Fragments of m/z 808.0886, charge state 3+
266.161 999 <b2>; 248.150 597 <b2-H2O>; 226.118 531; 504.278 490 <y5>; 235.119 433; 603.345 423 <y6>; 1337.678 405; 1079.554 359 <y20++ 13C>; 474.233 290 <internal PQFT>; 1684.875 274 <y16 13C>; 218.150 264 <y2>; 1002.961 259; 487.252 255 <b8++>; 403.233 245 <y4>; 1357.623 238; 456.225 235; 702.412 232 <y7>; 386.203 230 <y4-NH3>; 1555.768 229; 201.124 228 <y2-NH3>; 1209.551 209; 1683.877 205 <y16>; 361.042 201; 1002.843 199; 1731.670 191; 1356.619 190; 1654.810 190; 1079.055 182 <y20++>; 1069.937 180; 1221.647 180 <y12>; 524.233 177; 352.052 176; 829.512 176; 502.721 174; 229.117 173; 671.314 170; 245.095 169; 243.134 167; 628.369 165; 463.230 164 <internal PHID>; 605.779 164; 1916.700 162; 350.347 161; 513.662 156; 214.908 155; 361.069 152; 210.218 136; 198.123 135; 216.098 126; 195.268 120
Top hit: HKPQFTPHIDTGDFVVVTNAAK
Assignment confidence: good, 90%
Alternative assignments: nothing close
Chemical formula: C110H168N30O32; Bonds covered: 9 of 21; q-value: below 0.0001; Taxon: Chlorobaculum tepidum

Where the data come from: Sample origin: Chlorobaculum tepidum TLS. Recorded for this sample: material: whole cell lysate; time: 20 hours post incubation. Enzyme used for proteolysis: trypsin. These are HCD spectra.